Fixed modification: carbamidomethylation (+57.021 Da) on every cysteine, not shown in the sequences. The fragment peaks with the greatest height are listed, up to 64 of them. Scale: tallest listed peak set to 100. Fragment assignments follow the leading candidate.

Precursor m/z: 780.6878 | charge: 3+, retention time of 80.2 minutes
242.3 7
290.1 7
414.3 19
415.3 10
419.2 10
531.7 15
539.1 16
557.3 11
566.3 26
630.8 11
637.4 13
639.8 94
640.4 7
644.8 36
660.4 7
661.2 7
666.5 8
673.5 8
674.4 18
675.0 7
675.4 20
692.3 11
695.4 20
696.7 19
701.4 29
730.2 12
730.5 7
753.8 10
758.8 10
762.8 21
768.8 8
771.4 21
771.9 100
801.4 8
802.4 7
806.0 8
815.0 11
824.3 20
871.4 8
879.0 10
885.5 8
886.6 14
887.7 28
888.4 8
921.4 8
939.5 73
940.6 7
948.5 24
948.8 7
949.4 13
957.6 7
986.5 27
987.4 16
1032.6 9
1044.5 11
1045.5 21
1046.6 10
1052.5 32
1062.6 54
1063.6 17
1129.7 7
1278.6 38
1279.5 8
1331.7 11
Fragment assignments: y2+ +DR at 290.1 | y3+ +E at 419.2 | y4+ +F at 566.3 | y5+ +E at 695.4 | y6+ +E at 824.3 | y7+ +D at 939.5 | y8+ +L at 1052.5 | y10+ +PE at 1278.6 | y10++ at 639.8 | y11++ +N at 696.7 | y13++ +AF at 806.0 | b2+ +LK at 242.3 | b8+ at 730.5 | b9+ +A at 801.4 | b10+ +F at 948.5 | b11+ +N at 1062.6 | b11++ at 531.7 | b13++ +PE at 644.8 | b14++ +L at 701.4 | b15++ +D at 758.8 | y7-H2O+ at 921.4 | y10-H2O++ at 630.8 | b17-H2O++ at 879.0 | a4+ at 414.3 | y7+ isotope at 940.6 | b11+ isotope at 1063.6 | y10+ isotope at 1279.5
Best hit: LKAESGGSAFNPELDEEFEDR
Match confidence: high, 99%
Other contenders: nothing close
PTMs: none
Elemental formula: C100H150N26O39
Monoisotopic mass: 2339.0553 Da
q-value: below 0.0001
Protein: Matrin-type domain-containing protein (AB1Y20_013975, A0AB34II01)
Protein positions: 469-489
Observed mass: 2339.042 Da

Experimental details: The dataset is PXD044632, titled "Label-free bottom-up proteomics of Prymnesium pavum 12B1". Biological source: Prymnesium parvum. The sample: strain: 12B1; material: lyophilized cell pellet; extract: tryptic peptides (urea/SDS lysate). Digestion enzyme: trypsin. Spectra were acquired by CID fragmentation; the instrument was Orbitrap Fusion. Fragment m/z values are accurate only to about 0.5.